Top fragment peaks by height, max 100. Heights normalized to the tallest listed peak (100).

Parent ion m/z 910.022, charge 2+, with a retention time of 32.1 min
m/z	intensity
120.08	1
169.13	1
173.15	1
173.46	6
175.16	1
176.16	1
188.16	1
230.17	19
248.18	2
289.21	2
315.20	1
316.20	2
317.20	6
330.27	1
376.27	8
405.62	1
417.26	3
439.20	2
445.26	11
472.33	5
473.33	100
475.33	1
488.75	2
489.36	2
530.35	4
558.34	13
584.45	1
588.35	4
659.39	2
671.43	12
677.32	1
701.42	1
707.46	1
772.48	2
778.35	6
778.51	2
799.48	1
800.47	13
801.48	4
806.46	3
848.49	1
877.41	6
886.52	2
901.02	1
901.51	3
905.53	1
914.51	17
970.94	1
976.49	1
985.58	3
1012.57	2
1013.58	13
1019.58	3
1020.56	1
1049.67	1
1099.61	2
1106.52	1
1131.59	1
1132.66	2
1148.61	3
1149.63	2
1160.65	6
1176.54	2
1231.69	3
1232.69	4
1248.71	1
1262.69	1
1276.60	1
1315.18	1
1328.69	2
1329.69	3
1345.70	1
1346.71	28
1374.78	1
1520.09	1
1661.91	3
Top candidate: [TMT6plex]-SQLLENVFADPK[TMT6plex] (secure, 99%)
Modifications: a TMT 6/10/11-plex tag on the N-terminus and a TMT 6/10/11-plex tag on K12; Explained intensity: 79%; Neutral mass: 1818.029 Da; Order not fixed by the main ion series: none
Annotated peaks: F immonium = 120.08, intact tag = 230.17, a_1 = 289.21, b_1 = 317.20, y_1 = 376.27, a_2 = 417.26, b_2 = 445.26, y_2 = 473.33, a_3 = 530.35, b_3 = 558.34, y_3 = 588.35, y_4 = 659.39, b_4 = 671.43, a_5 = 772.48, b_5 = 800.47, y_5 = 806.46, a_6 = 886.52, precursor-H2O++ = 901.02, precursor-NH3++ = 901.51, y_6 = 905.53, b_6 = 914.51, a_7 = 985.58, b_7 = 1013.58, y_7 = 1019.58, y_8-NH3 = 1131.59, a_8 = 1132.66, y_8 = 1148.61, b_8 = 1160.65, b_9 = 1231.69, b_9 M+1 = 1232.69, b_10-H2O = 1328.69, b_10-NH3 = 1329.69, b_10 = 1346.71, y_10 = 1374.78

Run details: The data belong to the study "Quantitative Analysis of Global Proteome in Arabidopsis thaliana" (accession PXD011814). Organism: Arabidopsis thaliana. Recorded for this sample: material: seedling. The protease here was trypsin. Run on Q Exactive, fragmented with HCD.